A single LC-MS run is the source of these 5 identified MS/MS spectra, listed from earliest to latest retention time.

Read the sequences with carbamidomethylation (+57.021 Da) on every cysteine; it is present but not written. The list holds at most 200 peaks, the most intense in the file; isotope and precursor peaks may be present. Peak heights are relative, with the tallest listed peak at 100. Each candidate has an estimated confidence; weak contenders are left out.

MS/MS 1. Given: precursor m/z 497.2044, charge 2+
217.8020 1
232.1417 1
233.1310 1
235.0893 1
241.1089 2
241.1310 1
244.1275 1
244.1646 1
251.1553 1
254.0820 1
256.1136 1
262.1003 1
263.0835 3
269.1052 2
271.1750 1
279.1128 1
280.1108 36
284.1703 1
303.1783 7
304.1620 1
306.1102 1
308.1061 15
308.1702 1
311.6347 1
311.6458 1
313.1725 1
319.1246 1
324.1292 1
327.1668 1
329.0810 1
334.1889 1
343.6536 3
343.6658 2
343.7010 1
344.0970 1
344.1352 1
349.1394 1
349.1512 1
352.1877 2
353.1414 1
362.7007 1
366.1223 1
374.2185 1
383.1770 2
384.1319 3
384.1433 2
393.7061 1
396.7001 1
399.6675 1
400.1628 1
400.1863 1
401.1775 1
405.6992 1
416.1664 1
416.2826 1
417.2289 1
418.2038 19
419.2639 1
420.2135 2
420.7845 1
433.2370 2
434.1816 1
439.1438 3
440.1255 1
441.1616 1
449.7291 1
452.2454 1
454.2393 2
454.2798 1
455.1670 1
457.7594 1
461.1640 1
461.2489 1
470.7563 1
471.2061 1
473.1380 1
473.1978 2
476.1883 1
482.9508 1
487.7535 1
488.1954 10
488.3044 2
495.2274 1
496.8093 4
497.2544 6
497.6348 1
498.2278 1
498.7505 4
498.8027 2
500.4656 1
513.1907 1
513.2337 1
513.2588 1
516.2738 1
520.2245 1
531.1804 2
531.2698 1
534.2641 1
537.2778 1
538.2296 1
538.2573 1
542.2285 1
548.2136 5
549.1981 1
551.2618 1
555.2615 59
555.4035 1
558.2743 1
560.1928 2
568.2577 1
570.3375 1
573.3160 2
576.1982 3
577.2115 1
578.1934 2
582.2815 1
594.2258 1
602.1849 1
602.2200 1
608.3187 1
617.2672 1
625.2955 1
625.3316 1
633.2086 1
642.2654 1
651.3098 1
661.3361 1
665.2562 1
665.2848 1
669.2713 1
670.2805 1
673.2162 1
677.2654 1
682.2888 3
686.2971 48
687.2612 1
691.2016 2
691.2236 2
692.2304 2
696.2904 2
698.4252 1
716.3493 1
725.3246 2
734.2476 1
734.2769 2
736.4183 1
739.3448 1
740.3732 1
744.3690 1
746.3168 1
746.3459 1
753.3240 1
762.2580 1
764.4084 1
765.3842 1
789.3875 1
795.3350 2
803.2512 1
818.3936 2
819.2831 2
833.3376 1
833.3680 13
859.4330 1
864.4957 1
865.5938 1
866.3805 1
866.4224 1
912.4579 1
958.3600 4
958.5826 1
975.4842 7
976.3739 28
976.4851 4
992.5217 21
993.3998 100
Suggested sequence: CFMHDAGR 99%
Peak annotations: [(232.1417, "y2"), (241.1089, "internal MH-CO"), (269.1052, "internal MH"), (279.1128, "internal FM"), (280.1108, "a2"), (303.1783, "y3"), (308.1061, "b2"), (324.1292, "internal HDA"), (343.6536, "y6^2"), (384.1319, "internal MHD"), (400.1863, "y4-H2O"), (401.1775, "y4-NH3"), (418.2038, "y4"), (439.1438, "b3"), (455.1670, "internal MHDA"), (488.1954, "precursor-H2O^2"), (538.2296, "y5-NH3"), (555.2615, "y5"), (576.1982, "b4"), (669.2713, "y6-NH3"), (673.2162, "b5-H2O"), (686.2971, "y6"), (691.2236, "b5"), (762.2580, "b6"), (819.2831, "b7"), (833.3680, "y7"), (993.3998, "precursor")]

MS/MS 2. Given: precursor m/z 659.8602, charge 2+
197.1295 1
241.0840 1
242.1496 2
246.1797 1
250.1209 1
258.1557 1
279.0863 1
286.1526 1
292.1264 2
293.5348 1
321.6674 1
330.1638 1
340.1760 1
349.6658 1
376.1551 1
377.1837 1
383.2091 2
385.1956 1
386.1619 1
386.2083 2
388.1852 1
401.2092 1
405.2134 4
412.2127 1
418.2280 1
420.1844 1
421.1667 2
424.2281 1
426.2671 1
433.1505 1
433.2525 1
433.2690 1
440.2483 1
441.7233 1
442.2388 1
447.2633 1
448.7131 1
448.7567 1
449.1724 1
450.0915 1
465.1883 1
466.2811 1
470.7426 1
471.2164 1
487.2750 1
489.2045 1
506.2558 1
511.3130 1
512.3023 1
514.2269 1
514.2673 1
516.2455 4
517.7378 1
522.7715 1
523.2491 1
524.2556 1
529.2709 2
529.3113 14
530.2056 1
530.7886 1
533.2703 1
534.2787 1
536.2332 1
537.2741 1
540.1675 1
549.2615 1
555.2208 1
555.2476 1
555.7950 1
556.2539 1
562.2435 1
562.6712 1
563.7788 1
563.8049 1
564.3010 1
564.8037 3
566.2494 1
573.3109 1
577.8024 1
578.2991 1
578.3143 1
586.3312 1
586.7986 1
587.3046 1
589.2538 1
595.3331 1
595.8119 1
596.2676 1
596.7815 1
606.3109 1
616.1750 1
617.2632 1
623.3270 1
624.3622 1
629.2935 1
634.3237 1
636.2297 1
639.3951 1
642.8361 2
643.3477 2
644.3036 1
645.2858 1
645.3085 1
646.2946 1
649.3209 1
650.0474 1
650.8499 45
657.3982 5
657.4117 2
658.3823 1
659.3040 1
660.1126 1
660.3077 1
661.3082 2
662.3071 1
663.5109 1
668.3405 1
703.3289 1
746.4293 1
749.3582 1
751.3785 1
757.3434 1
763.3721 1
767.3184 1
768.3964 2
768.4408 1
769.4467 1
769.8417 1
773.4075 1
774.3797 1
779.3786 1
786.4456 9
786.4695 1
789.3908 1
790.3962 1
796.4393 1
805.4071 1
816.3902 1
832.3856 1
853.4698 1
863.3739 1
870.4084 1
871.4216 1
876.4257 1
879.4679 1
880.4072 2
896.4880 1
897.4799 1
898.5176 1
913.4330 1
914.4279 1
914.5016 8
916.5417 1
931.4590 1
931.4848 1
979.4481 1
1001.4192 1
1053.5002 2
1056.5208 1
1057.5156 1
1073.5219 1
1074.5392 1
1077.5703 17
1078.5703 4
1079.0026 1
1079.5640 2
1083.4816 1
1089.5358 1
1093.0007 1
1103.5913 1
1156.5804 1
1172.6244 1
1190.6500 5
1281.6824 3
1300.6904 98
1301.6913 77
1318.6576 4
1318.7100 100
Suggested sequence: QLYQEKPWVK 99%
Peak annotations: [(242.1496, "b2"), (246.1797, "y2"), (383.2091, "internal PWV"), (388.1852, "b3-NH3"), (405.2134, "b3"), (448.7567, "y7-H2O^2"), (516.2455, "b4-NH3"), (529.3113, "y4"), (533.2703, "b4"), (534.2787, "b4 13C"), (537.2741, "b8^2"), (549.2615, "internal YQEK"), (577.8024, "b9-H2O^2"), (578.2991, "b9-H2O^2 13C"), (586.7986, "b9^2"), (587.3046, "b9^2 13C"), (644.3036, "b5-H2O"), (645.2858, "b5-NH3"), (645.3085, "b5-H2O 13C"), (650.8499, "precursor-H2O^2"), (657.4117, "y5"), (768.4408, "y6-H2O"), (769.4467, "y6-H2O 13C"), (786.4456, "y6"), (896.4880, "y7-H2O"), (897.4799, "y7-NH3"), (914.5016, "y7"), (1056.5208, "b8-NH3"), (1073.5219, "b8"), (1077.5703, "y8"), (1078.5703, "y8 13C"), (1190.6500, "y9"), (1318.7100, "precursor")]

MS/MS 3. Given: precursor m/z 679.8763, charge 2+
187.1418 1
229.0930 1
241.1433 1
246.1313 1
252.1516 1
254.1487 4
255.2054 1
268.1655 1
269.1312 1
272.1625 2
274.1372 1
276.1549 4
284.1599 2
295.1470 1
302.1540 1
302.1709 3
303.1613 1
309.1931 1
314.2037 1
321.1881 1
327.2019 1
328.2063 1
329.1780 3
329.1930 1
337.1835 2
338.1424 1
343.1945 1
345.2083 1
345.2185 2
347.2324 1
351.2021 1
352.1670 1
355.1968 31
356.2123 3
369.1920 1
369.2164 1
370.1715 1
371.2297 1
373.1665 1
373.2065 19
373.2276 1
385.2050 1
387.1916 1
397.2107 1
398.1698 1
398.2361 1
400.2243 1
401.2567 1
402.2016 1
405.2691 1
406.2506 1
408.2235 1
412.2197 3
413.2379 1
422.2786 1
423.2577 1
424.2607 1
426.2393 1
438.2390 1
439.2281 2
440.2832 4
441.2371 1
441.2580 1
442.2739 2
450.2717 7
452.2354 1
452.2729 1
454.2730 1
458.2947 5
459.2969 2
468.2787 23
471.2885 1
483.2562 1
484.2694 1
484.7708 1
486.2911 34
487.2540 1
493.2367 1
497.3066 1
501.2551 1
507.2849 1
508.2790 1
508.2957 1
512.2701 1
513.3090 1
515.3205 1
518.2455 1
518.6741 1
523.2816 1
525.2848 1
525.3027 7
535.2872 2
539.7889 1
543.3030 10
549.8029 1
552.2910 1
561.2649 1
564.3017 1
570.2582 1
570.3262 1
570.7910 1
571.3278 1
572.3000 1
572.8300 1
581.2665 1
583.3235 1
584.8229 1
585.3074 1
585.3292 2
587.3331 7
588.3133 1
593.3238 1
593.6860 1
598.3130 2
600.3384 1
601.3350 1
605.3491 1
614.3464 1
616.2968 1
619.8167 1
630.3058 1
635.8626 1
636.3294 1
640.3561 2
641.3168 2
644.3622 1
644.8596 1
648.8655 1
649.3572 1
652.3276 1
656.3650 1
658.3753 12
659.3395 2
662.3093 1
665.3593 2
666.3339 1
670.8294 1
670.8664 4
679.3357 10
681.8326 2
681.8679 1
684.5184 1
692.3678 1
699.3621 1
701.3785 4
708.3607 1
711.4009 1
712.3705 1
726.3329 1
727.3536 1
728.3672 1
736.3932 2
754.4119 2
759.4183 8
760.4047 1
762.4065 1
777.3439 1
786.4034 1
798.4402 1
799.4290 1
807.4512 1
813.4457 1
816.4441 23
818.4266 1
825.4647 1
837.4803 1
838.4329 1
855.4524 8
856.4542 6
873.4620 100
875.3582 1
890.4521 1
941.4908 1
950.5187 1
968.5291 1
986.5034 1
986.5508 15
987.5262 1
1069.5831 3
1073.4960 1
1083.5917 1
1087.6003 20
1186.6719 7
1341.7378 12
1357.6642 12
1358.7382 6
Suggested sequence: ATVTIGGTATPIEK 99%
Peak annotations: [(254.1487, "b3-H2O"), (272.1625, "b3"), (274.1372, "internal TAT"), (276.1549, "y2"), (284.1599, "internal TVT-H2O"), (302.1709, "internal TVT"), (355.1968, "b4-H2O"), (371.2297, "y3-H2O"), (373.2065, "b4"), (458.2947, "a5"), (459.2969, "a5 13C"), (468.2787, "b5-H2O"), (484.7708, "y10-H2O^2"), (486.2911, "b5"), (515.3205, "a6"), (525.3027, "b6-H2O"), (535.2872, "y11-H2O^2"), (543.3030, "b6"), (584.8229, "y12-H2O^2"), (585.3292, "y12-NH3^2"), (587.3331, "y5"), (600.3384, "b7"), (640.3561, "y6-H2O"), (644.3622, "y13^2"), (644.8596, "y13^2 13C"), (658.3753, "y6"), (670.8664, "precursor-H2O^2"), (701.3785, "b8"), (754.4119, "b9-H2O"), (759.4183, "y7"), (798.4402, "y8-H2O"), (799.4290, "y8-NH3"), (816.4441, "y8"), (855.4524, "b10-H2O"), (856.4542, "b10-H2O 13C"), (873.4620, "b10"), (968.5291, "y10-H2O"), (986.5508, "y10"), (1069.5831, "y11-H2O"), (1083.5917, "b12"), (1087.6003, "y11"), (1186.6719, "y12")]

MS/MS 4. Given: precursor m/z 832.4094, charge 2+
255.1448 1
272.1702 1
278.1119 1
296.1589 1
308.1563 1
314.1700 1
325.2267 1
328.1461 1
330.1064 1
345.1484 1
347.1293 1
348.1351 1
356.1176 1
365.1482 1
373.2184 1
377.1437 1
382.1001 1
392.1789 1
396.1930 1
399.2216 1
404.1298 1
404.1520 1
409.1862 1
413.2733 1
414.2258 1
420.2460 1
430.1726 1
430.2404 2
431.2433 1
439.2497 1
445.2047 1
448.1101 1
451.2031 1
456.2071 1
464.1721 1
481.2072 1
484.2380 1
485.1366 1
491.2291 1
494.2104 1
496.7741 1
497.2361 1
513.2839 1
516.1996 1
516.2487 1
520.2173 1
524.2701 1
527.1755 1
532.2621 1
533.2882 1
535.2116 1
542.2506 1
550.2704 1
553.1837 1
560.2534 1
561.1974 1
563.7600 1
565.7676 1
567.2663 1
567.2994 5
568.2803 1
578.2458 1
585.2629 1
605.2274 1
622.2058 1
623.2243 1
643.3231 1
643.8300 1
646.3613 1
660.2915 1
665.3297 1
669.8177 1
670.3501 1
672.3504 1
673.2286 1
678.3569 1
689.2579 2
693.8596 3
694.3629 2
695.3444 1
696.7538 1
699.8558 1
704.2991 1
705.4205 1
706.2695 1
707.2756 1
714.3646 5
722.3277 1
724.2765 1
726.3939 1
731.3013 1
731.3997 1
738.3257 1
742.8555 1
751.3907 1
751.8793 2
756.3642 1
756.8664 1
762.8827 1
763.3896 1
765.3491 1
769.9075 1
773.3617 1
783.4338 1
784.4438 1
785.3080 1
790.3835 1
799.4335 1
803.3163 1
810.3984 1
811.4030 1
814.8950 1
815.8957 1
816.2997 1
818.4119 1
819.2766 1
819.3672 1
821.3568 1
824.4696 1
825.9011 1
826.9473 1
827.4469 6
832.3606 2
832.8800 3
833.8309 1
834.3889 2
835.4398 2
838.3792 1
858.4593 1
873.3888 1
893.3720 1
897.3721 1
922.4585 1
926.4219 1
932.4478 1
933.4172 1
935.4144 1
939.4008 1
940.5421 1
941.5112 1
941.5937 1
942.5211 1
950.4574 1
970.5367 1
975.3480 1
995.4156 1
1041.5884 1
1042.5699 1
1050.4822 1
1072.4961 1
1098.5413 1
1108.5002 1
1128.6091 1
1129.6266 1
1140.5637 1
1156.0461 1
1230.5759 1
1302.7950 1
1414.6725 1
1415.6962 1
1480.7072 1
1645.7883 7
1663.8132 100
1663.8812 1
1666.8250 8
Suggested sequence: YNSGNSTLLFHGTPR 90%
Peak annotations: [(255.1448, "y2-NH3"), (272.1702, "y2"), (278.1119, "b2"), (347.1293, "b3-H2O"), (365.1482, "b3"), (373.2184, "y3"), (404.1520, "b4-H2O"), (414.2258, "y7^2"), (430.2404, "y4"), (431.2433, "y4 13C"), (550.2704, "y5-NH3"), (567.2994, "y5"), (605.2274, "b6-H2O"), (693.8596, "y13^2"), (694.3629, "y13^2 13C"), (706.2695, "b7-H2O"), (714.3646, "y6"), (724.2765, "b7"), (819.3672, "b8-H2O"), (827.4469, "y7"), (922.4585, "a9"), (932.4478, "b9-H2O"), (933.4172, "b9-NH3"), (940.5421, "y8"), (950.4574, "b9"), (1041.5884, "y9"), (1128.6091, "y10"), (1663.8132, "precursor")]

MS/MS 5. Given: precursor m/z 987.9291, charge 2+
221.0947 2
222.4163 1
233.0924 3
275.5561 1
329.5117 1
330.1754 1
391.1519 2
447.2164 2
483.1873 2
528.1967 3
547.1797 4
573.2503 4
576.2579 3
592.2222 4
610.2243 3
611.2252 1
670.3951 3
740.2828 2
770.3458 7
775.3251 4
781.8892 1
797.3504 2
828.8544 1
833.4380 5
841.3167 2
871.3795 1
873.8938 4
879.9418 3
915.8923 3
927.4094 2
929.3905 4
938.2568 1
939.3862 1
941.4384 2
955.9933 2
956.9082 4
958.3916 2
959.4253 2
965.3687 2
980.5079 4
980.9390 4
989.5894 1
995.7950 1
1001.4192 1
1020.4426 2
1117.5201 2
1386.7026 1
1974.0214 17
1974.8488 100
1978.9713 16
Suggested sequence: GYCTQFTVFTGHEGENK 90%
Peak annotations: [(221.0947, "b2"), (447.2164, "y4"), (576.2579, "y5"), (592.2222, "b5-H2O"), (610.2243, "b5"), (611.2252, "b5 13C"), (770.3458, "y7"), (841.3167, "b7-NH3"), (871.3795, "y8"), (939.3862, "b8-H2O"), (959.4253, "y16^2"), (1001.4192, "y9-NH3"), (1117.5201, "y10"), (1974.8488, "precursor")]

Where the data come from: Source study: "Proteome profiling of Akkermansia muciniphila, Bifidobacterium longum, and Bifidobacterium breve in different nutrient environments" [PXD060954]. Sample organism: Akkermansia muciniphila ATCC BAA-835. The study asks how glycans shape growth and protein expression of Akkermansia muciniphila, Bifidobacterium breve and Bifidobacterium longum in monoculture and pairwise co-culture. Cultures were grown anaerobically for 24 h in BHI base medium alone or with glucose + N-acetylglucosamine, mucin or arabinoxylan, with three biological replicates each, and analysed by label-free proteomics. The sample: strain: ATCC BAA-835; treatment: monoculture; medium: BHI base medium; material: cell pellet; time: 24 h. For digestion, trypsin was used. The instrument in this experiment was timsTOF Pro.